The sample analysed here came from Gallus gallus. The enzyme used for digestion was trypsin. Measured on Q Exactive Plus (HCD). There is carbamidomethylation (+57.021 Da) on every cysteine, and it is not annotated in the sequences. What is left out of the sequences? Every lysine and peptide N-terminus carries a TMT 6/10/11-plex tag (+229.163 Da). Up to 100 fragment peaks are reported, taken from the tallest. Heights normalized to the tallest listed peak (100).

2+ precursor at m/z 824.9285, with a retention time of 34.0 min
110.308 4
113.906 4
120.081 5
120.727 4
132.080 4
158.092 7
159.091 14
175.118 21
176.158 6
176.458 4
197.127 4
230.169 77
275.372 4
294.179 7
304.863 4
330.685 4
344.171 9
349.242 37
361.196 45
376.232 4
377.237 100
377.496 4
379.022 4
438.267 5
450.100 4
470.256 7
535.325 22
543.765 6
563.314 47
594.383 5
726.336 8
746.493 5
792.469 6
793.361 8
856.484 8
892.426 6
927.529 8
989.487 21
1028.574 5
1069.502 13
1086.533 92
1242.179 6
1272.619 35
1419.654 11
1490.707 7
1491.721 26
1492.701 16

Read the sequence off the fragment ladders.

Precursor: m/z 824.9285; charge: 2+; neutral mass: 1647.842 Da.

y ladder from the C-terminus, baseline water + proton = 19.018:
y1 175.118: +156.100 = R
y2 361.196: +186.078 = W
y? 793.361: +432.165 = a gap of unknown composition
y? 892.426: +99.065 = V
y? 989.487: +97.061 = P
y? 1086.533: +97.046 = P
y? 1272.619: +186.086 = W
Last y ion to whole peptide (MH+): 376.23 = F with the terminal +229.16

The b ladder begins at 1.007 (a proton) and is read from the N-terminus:
b1 377.237: +376.230 = F with the terminal +229.16
b2 563.314: +186.077 = W
b? 856.484: +293.170 = possibly H + R
b? 927.529: +71.045 = A
b? 1028.574: +101.045 = T

The complement of y 361.196 lies 260.09 from b 1028.574: possibly E + M

These singly charged ions give only part of the sequence: FWPPVAT[260.09 Da]WR.

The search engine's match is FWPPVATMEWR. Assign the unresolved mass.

Gap 260.09 -> ME (260.083)
The peptide's calculated mass is 1647.843 Da.

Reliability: confident, 99%
Identified fragments:
- y1, 175.12
- y2, 361.20
- y6, 793.36
- y7, 892.43
- y8, 989.49
- y9, 1086.53
- y9²⁺, 543.77
- y10, 1272.62
- b1, 377.24
- b2, 563.31
- b5, 856.48
- b6, 927.53
- b7, 1028.57
- y1-NH3, 158.09
- y2-NH3, 344.17
- y9-NH3, 1069.50
- a1, 349.24
- a2, 535.33
- int PV, 197.13
- int PPV, 294.18
- imm. F, 120.08
- imm. W, 159.09
- intact tag, 230.17